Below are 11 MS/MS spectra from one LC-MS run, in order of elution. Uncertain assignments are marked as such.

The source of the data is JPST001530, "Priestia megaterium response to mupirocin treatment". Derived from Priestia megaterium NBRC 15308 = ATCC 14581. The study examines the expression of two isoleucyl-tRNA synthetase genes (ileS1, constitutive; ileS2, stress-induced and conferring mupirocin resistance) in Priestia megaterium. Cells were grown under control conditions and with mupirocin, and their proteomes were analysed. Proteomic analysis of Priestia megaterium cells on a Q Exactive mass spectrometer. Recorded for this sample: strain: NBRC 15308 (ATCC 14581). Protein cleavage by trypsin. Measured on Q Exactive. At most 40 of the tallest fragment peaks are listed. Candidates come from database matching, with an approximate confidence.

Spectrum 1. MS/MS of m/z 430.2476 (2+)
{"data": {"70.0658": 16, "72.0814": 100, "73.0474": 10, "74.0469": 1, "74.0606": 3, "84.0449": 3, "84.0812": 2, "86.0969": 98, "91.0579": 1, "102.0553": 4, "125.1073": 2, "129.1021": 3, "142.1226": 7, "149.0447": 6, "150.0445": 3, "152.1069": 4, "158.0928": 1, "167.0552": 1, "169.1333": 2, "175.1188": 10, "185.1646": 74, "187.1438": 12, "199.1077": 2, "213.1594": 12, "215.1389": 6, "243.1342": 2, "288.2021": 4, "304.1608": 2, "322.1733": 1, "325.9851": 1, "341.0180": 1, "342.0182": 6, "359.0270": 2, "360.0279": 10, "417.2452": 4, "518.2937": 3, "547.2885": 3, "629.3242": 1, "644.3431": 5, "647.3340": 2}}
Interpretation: VLETIER (prob. 75%)
Annotated peaks:
mz,ion
72.0814,imm(V)
74.0606,imm(T)
84.0449,imm(E-H2O)
86.0969,imm(L/I)
102.0553,imm(E)
158.0928,y1-NH3
175.1188,y1
185.1646,a2
187.1438,internal TI-CO
213.1594,b2
215.1389,internal TI
243.1342,internal LE
304.1608,y2
417.2452,y3
518.2937,y4
629.3242,y5-H2O
647.3340,y5

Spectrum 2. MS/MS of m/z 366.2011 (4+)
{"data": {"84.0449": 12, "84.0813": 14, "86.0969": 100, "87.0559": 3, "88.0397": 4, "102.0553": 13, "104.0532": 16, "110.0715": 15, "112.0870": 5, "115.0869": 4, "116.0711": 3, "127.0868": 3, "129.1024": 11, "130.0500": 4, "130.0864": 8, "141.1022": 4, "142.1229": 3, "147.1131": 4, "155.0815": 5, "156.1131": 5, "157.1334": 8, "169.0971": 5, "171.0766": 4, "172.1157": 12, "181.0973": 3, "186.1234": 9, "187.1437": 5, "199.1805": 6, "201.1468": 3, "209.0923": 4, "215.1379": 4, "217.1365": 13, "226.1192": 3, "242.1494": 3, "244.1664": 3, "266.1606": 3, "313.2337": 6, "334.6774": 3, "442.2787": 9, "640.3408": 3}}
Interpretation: unknown

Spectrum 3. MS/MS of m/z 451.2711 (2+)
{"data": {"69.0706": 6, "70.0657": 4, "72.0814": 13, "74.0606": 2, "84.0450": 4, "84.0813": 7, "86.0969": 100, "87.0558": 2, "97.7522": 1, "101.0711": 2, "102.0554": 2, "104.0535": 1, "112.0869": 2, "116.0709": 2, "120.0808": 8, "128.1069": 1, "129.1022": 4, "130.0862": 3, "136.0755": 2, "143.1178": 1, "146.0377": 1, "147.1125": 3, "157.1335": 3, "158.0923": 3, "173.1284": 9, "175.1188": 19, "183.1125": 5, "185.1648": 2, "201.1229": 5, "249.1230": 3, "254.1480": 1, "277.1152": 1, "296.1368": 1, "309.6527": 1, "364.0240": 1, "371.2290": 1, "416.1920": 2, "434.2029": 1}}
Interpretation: none found

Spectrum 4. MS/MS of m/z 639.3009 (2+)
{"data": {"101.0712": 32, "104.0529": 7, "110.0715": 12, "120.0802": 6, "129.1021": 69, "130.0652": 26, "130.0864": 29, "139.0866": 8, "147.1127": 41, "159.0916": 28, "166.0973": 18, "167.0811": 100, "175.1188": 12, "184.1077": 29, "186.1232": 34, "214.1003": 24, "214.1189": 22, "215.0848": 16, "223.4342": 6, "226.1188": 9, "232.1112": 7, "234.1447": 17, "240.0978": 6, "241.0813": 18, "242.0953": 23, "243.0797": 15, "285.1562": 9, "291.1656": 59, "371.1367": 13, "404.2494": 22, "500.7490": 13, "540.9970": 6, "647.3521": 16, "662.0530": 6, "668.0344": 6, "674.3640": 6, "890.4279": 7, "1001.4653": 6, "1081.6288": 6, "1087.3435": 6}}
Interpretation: QMQENGWLGSK (prob. 99%)
Annotated peaks:
mz,ion
101.0712,a1
104.0529,imm(M)
129.1021,y1-H2O
130.0864,y1-NH3
147.1127,y1
159.0916,imm(W)
232.1112,a2
234.1447,y2
242.0953,b2-H2O
243.0797,b2-NH3
291.1656,y3
371.1367,b3-NH3
404.2494,y4
500.7490,y9-H2O^2+
647.3521,y6
890.4279,y8
1001.4653,y9-NH3

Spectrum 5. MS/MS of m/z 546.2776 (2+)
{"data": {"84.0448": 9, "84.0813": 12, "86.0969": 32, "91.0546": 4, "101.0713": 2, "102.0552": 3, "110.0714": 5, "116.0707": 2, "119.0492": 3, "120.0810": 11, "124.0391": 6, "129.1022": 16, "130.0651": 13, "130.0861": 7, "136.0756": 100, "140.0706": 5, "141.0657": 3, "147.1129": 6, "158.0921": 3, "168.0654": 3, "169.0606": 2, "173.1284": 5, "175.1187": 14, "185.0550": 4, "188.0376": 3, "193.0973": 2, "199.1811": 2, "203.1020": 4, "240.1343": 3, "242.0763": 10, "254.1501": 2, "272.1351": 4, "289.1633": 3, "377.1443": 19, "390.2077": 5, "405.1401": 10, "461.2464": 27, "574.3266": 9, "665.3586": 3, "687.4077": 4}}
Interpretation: unknown

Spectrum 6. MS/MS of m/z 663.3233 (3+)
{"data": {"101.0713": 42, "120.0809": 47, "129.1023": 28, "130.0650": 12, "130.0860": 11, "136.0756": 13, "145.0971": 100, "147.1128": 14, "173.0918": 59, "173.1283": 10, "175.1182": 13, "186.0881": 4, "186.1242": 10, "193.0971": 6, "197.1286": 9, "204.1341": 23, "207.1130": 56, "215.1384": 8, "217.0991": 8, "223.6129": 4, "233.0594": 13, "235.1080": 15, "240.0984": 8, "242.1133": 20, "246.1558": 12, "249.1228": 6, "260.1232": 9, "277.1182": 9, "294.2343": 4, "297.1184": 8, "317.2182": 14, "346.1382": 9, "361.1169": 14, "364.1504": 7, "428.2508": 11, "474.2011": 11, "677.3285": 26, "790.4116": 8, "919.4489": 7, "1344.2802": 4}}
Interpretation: no reliable match
A peptide near this m/z would explain some peaks: TASFEICEQLGK, 2+, precursor 663.32. Ions: y1 147.1128, b2 173.0918, y2 204.1341, b3 260.1232, y3 317.2182, y6 677.3285, y7 790.4116, y8 919.4489

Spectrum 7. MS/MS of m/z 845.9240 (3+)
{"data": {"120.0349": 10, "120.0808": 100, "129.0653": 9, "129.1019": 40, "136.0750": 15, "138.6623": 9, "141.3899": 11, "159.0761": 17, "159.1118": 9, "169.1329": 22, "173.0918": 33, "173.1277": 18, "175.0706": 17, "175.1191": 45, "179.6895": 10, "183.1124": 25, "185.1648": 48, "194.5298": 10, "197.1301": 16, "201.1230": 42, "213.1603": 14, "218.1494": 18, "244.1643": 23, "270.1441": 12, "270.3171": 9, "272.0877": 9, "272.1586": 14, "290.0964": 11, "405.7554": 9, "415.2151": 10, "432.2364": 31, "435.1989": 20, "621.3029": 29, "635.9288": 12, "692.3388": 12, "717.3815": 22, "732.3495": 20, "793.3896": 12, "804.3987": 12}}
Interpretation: no confident match

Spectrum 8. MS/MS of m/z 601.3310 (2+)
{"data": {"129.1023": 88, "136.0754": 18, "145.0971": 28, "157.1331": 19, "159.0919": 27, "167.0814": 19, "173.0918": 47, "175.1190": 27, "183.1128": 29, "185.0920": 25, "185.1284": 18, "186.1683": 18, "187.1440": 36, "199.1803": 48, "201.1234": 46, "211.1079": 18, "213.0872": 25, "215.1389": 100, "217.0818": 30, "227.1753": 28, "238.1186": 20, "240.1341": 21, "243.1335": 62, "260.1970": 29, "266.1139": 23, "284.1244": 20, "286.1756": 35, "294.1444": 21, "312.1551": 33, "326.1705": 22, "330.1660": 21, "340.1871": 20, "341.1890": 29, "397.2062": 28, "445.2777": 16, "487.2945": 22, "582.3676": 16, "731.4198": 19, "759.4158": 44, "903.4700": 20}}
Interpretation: EVTIGAWLANK (prob. 70%)
Annotated peaks:
mz,ion
129.1023,y1-H2O
159.0919,imm(W)
201.1234,a2
211.1079,b2-H2O
312.1551,b3-H2O
330.1660,b3
445.2777,y4
759.4158,y7

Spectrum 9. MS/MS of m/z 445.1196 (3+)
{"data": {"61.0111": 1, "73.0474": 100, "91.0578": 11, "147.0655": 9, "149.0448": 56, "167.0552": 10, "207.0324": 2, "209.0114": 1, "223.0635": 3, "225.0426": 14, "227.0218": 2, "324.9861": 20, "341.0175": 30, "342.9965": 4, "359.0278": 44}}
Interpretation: none found

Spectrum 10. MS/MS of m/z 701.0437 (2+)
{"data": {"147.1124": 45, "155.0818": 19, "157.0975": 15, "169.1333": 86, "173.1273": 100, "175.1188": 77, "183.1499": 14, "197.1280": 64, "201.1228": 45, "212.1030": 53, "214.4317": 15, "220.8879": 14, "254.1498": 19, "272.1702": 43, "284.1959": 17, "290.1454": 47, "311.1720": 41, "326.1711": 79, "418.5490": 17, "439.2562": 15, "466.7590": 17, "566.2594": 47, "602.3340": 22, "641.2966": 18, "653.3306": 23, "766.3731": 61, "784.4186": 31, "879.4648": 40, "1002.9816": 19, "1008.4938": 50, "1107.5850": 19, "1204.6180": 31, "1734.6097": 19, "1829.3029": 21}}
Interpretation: unknown

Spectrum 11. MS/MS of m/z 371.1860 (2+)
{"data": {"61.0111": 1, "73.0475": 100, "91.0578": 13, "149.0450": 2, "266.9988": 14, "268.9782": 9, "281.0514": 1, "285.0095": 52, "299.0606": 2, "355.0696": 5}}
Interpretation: not identified